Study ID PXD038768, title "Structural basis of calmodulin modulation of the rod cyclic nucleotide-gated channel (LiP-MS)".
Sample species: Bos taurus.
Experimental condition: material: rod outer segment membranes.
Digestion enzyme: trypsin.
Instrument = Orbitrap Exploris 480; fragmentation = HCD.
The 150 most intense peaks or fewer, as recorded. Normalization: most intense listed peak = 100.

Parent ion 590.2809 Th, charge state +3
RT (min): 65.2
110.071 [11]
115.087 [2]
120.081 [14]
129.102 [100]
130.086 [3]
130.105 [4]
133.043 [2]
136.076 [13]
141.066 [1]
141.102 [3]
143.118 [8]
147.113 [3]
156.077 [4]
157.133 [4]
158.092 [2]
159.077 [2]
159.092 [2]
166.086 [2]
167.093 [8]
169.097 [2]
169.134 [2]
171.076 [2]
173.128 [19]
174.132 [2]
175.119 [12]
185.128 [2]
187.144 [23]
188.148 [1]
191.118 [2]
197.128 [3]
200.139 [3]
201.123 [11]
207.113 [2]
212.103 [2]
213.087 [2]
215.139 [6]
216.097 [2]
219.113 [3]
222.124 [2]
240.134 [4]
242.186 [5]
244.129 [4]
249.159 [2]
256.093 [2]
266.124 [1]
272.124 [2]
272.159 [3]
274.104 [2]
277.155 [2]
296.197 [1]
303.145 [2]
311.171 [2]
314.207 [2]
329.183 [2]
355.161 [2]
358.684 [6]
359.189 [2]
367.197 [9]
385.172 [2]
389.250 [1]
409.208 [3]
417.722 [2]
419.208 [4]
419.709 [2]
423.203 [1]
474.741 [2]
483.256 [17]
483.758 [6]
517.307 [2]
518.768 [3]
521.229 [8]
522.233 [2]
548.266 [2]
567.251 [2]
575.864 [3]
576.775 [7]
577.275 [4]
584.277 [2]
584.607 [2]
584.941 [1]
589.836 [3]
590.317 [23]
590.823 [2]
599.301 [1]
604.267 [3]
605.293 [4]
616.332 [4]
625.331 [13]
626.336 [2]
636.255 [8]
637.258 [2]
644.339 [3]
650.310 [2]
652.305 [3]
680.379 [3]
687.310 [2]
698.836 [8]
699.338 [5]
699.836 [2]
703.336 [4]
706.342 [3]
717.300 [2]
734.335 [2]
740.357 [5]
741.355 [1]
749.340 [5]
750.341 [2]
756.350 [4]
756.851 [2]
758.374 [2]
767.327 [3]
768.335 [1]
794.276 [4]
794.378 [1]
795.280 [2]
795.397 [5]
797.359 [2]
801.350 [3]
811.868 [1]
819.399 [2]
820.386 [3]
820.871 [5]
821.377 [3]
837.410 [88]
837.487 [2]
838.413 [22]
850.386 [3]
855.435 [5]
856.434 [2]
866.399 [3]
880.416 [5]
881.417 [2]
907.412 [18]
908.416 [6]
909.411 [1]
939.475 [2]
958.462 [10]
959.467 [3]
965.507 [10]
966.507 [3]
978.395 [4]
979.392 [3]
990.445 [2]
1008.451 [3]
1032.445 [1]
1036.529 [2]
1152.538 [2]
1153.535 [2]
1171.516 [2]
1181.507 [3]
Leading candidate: EKDPFH[+57.0215]YDYQTLR, likely, 75%; something else, unlikely, 25%
Measured neutral mass: 1767.821 Da
Labelled peaks:
| m/z | ion |
|---|---|
| 110.071 | H immonium |
| 120.081 | F immonium |
| 136.076 | Y immonium |
| 158.092 | y1-NH3 |
| 175.119 | y1 |
| 240.134 | b2-H2O |
| 355.161 | b3-H2O |
| 389.250 | y3 |
| 517.307 | y4 |
| 576.775 | y8 2+ |
| 577.275 | y8 2+ 13C |
| 584.277 | precursor-H2O 3+ |
| 584.607 | precursor-H2O 3+ 13C |
| 584.941 | precursor-H2O 3+ 13C2 |
| 650.310 | y9 2+ |
| 680.379 | y5 |
| 698.836 | y10 2+ |
| 699.338 | y10 2+ 13C |
| 699.836 | y10 2+ 13C2 |
| 756.350 | y11 2+ |
| 756.851 | y11 2+ 13C |
| 795.397 | y6 |
| 958.462 | y7 |
| 959.467 | y7 13C |
| 1152.538 | y8 |
| 1153.535 | y8 13C |